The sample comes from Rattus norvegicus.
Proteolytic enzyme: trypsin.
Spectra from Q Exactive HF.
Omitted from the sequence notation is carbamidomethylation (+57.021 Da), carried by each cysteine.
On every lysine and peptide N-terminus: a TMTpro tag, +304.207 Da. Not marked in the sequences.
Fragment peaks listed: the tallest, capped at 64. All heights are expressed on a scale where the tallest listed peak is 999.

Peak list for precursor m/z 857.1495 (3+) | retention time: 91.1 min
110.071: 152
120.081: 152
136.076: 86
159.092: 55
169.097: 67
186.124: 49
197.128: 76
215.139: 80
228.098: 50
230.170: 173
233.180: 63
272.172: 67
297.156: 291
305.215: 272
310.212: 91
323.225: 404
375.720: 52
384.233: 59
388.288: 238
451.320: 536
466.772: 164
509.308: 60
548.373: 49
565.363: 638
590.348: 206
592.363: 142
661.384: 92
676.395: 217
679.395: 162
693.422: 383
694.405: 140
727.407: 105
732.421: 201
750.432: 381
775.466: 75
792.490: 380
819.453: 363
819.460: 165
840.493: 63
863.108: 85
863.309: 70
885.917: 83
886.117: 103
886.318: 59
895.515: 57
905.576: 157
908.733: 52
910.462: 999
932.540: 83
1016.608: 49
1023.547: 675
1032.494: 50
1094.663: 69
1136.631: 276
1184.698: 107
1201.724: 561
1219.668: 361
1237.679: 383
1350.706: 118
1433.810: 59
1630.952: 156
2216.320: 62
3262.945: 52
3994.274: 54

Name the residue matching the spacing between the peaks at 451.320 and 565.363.
The interval measures 114.043 and matches asparagine (N), residue mass 114.043.

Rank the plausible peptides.
SSLSACIITMPAQLVQNK, 0.99

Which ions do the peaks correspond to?
int(PA) 169.097; int(IT-H2O) 197.128; int(IT) 215.139; int(PAQ) 297.156; cleaved tag 305.215; y1 451.320; int(PAQLV) 509.308; y2 565.363; b3 592.363; b4-H2O 661.384; y3-NH3 676.395; b4 679.395; y3 693.422; b5-H2O 732.421; b5 750.432; y4-NH3 775.466; y4 792.490; y5 905.576; b6 910.462; y6-NH3 1016.608; b7 1023.547; b8 1136.631; y8-NH3 1184.698; y8 1201.724; b9-H2O 1219.668; b9 1237.679; b10-H2O 1350.706; y10 1433.810

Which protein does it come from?
Elongator complex protein 4 (Elp4, F1M086), residues 293 to 310; the same sequence is also encoded elsewhere (other genes: 2).

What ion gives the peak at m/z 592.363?
mz=592.363; ion=b3; description=the first 3 residues (SSL), charge 1+